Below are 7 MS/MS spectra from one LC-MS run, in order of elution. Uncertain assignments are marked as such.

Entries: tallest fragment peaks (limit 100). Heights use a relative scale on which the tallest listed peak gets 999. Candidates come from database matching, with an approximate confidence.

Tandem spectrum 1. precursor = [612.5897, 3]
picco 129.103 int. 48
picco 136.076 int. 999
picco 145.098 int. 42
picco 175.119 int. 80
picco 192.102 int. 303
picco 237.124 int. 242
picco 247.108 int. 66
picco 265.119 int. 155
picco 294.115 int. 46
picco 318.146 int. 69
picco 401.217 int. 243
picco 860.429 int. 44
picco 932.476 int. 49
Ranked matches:
  YTATYYDASM(ox)HDPER, probability 60%
Labelled peaks: 136.08 imm Y | 175.12 y(1) | 192.10 y(3)-H2O^2 | 237.12 a(2) | 247.11 b(2)-H2O | 265.12 b(2) | 318.15 b(3)-H2O | 401.22 y(3)

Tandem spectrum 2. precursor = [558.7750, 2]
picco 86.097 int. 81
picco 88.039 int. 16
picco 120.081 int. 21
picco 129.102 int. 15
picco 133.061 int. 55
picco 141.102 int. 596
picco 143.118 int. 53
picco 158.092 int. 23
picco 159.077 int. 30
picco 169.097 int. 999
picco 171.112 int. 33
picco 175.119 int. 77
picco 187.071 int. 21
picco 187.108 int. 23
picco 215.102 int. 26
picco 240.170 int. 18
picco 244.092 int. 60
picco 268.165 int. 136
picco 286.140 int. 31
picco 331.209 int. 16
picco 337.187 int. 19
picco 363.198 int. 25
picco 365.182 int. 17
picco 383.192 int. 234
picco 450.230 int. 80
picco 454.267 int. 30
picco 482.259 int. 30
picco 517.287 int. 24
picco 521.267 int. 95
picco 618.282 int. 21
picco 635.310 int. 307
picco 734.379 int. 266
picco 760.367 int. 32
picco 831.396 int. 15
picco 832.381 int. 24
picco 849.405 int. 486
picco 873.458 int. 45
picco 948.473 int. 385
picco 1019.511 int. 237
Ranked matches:
  DQLNEWGVR, probability 85%
Labelled peaks: 86.10 imm L/I | 88.04 a(1) | 158.09 y(1)-NH3 | 175.12 y(1) | 244.09 b(2) | 331.21 y(3) | 517.29 y(4) | 760.37 y(6) | 873.46 y(7)

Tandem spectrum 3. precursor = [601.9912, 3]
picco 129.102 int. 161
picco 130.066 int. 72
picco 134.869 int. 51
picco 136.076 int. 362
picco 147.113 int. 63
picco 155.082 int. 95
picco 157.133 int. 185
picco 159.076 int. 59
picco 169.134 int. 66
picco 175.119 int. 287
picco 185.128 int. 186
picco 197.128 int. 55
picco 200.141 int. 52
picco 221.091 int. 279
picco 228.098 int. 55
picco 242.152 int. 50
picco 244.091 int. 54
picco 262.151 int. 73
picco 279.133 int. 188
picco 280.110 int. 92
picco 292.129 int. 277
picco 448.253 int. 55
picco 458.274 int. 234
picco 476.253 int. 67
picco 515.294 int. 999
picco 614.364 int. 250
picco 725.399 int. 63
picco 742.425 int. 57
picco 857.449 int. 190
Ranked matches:
  YGAIALASSLDQVGPVSR, probability 99%
Labelled peaks: 136.08 imm Y | 155.08 int GP | 157.13 int AI-CO | 159.08 int AS | 169.13 int PV-CO | 175.12 y(1) | 185.13 int AI | 197.13 int PV | 221.09 b(2) | 242.15 int GAI | 244.09 int DQ | 262.15 y(2) | 292.13 b(3) | 448.25 a(5) | 458.27 y(4) | 476.25 b(5) | 515.29 y(5) | 614.36 y(6) | 725.40 y(7)-NH3 | 742.43 y(7) | 857.45 y(8)

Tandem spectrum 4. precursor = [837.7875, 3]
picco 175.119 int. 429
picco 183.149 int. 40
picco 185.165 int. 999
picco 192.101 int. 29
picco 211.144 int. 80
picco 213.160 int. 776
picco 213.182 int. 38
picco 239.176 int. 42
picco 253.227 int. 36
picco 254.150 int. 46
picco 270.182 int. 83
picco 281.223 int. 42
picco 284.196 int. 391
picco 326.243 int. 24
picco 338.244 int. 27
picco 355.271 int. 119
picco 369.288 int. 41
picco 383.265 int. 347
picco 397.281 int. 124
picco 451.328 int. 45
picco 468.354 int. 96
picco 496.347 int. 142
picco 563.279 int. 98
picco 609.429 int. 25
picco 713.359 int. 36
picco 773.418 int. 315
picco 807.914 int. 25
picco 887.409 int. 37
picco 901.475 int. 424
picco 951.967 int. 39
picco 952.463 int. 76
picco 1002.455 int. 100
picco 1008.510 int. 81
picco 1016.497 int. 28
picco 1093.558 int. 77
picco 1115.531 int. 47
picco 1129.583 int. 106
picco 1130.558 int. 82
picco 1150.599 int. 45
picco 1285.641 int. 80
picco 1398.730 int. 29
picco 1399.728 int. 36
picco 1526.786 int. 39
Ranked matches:
  IVLGLLSSDGGRVDLDGAPLTTADR, probability 90%
Labelled peaks: 175.12 y(1) | 183.15 int PL-CO | 185.17 a(2) | 211.14 int PL | 213.16 b(2) | 270.18 int VLG | 284.20 int LGL | 326.24 b(3) | 355.27 a(4) | 383.27 b(4) | 397.28 int LGLL | 468.35 a(5) | 496.35 b(5) | 563.28 y(5) | 609.43 b(6) | 773.42 y(7) | 901.48 y(9) | 951.97 y(19)^2 | 952.46 y(19)^2 iso1 | 1008.51 y(20)^2 | 1016.50 y(10) | 1093.56 y(22)^2 | 1129.58 y(11)

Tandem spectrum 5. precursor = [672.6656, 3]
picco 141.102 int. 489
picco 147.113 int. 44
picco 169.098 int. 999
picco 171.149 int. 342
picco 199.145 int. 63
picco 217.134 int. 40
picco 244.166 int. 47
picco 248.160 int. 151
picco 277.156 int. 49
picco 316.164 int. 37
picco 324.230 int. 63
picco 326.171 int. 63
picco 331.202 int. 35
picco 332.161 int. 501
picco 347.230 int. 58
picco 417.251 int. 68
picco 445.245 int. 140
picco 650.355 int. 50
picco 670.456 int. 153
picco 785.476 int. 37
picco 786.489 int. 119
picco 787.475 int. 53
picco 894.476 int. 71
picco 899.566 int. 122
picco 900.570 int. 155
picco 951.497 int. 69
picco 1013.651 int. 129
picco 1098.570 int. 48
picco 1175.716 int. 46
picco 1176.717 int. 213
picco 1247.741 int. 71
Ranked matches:
  VVDGEASLM(ox)FGPFATFSPK, probability 90%
Labelled peaks: 147.11 y(1) | 171.15 a(2) | 199.15 b(2) | 244.17 y(2) | 331.20 y(3) | 650.36 y(6) | 894.48 y(8) | 951.50 y(9) | 1098.57 y(10)

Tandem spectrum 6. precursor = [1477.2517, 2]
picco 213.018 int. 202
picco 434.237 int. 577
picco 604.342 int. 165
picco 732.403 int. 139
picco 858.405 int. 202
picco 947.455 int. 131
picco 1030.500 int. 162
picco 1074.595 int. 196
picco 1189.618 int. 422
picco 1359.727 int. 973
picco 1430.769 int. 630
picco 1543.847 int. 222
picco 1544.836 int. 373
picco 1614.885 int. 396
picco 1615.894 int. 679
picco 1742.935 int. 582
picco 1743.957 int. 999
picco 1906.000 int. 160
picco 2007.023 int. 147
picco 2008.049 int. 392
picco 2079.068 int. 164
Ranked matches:
  TLAATMTDAATYGAALAGIDTQIQAVSTAR, probability 90%
Labelled peaks: 434.24 y(4) | 604.34 y(6) | 732.40 y(7) | 858.41 b(9)-H2O | 947.46 b(10) | 1030.50 b(11)-H2O | 1074.60 y(10) | 1189.62 y(11) | 1359.73 y(13) | 1430.77 y(14) | 1543.85 y(15) | 1614.89 y(16) | 1615.89 y(16) iso1 | 1742.94 y(18) | 1906.00 y(19)

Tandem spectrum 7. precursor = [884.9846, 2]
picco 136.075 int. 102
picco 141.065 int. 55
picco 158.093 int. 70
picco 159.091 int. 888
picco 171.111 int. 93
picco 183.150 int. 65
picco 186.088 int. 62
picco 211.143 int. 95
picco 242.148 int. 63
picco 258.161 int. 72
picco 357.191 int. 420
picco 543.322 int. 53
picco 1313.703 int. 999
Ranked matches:
  VAWVPLSDAVSAVLEGR, probability 60%
Labelled peaks: 158.09 y(1)-NH3 | 159.09 imm W | 171.11 b(2) | 183.15 int PL-CO | 211.14 int PL | 357.19 b(3) | 1313.70 y(13)

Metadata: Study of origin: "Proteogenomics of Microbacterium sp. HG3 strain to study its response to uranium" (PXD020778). Species of origin: Microbacterium sp. The sample: strain: HG3. Digest: trypsin. The mass spectrometer was Q Exactive HF.